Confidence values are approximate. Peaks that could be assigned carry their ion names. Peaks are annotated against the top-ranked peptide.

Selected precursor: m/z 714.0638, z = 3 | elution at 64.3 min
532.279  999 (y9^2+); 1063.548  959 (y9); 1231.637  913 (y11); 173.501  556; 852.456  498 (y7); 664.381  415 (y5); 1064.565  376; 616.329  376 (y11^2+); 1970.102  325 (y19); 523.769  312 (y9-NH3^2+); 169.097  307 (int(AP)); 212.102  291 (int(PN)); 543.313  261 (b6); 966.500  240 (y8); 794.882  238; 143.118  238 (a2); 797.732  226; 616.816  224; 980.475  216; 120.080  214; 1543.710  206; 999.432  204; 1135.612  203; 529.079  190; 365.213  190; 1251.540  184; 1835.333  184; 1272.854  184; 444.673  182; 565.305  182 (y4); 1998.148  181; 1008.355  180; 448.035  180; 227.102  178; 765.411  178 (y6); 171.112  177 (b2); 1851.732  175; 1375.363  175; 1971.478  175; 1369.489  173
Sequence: AVSTALVAPVPAPNSTVYQVR - fairly high, 90%
Mods: none
Calculated mass: 2139.1688 Da
Intensity explained: 56%
Bonds covered: 9 of 20
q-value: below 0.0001
Protein: 3'-5' exoribonuclease HELZ2 (Helz2, E9QAM5)
Position in protein: 660-680
Taxon: Mus musculus

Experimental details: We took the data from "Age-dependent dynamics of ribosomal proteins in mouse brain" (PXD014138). The material is from Mus musculus. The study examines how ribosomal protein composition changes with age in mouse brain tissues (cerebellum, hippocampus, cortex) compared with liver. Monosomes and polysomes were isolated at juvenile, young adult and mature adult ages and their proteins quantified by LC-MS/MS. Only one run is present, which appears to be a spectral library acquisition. Digestion was done with trypsin. Acquisition instrument: Orbitrap Fusion.